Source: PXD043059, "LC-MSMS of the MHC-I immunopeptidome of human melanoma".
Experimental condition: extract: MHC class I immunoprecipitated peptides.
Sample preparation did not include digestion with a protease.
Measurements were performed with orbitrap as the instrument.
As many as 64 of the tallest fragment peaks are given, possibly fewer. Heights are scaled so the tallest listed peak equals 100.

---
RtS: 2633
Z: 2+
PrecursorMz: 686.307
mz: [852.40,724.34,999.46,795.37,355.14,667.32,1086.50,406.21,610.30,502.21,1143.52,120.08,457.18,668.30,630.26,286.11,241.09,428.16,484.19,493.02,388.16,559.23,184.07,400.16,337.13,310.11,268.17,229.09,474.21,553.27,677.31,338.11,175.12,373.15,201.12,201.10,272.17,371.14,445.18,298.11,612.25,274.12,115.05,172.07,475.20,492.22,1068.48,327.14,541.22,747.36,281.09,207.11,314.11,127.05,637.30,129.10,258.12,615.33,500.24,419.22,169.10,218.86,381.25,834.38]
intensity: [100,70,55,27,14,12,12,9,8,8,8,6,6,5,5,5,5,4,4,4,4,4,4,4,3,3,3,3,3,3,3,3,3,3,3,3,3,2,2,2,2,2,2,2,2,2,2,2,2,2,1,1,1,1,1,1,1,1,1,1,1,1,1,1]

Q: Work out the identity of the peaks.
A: 406.21 y4, 553.27 y5 +F, 610.30 y6 +G, 667.32 y7 +G, 724.34 y8 +G, 795.37 y9 +A, 852.40 y10 +G, 999.46 y11 +F, 500.24 y11++, 1086.50 y12 +S, 1143.52 y13 +G, 115.05 b2 +GG, 172.07 b3 +G, 229.09 b4 +G, 286.11 b5 +G, 373.15 b6 +S, 834.38 y10-H2O, 1068.48 y12-H2O, 355.14 b6-H2O, 502.21 b7-H2O, 559.23 b8-H2O, 630.26 b9-H2O, 201.10 a4, 258.12 a5, 677.31 precursor-H2O++, 120.08 imm(F)

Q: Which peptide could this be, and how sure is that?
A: GGGGGSFGAGGGFGSRS
Reliability: near certain, 99%